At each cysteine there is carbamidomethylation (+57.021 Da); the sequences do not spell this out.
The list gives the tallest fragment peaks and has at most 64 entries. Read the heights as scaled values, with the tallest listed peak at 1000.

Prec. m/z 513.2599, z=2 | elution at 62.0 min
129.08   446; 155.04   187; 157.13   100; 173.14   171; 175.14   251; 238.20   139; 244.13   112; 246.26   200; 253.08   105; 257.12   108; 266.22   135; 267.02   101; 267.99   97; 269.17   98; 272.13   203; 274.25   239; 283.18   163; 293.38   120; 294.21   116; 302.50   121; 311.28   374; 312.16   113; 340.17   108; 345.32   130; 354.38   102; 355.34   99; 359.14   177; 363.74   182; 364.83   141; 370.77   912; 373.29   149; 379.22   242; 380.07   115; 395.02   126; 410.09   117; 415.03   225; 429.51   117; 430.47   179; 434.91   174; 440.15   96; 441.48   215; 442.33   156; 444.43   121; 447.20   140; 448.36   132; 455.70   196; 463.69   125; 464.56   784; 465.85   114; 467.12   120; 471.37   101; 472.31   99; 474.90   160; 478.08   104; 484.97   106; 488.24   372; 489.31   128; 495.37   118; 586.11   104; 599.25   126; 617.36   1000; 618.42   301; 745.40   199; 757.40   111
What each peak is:
157.13: y1-H2O
175.14: y1
246.26: y2
253.08: a2
311.28: b3-H3PO4
359.14: y3
464.56: precursor-H3PO4 2+
488.24: y4
489.31: y4 13C
617.36: y5
618.42: y5 13C
745.40: y6
Matches:
  S[+79.9663]LKEEIAR: confident
Mods: phosphorylation on S1; Elemental formula: C40H73N12O17P; Calculated mass: 1024.4954 Da; Matched intensity: 33%; Bonds covered: 6 of 7; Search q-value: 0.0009; Protein's organism: Saccharomyces cerevisiae; Measured neutral mass: 1024.505 Da

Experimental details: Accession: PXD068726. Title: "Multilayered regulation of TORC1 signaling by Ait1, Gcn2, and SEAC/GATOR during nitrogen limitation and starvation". Organism: Saccharomyces cerevisiae. Peptides were generated by digestion with trypsin. Instrument used: Orbitrap Fusion Lumos. Fragment tolerance: 0.5 m/z.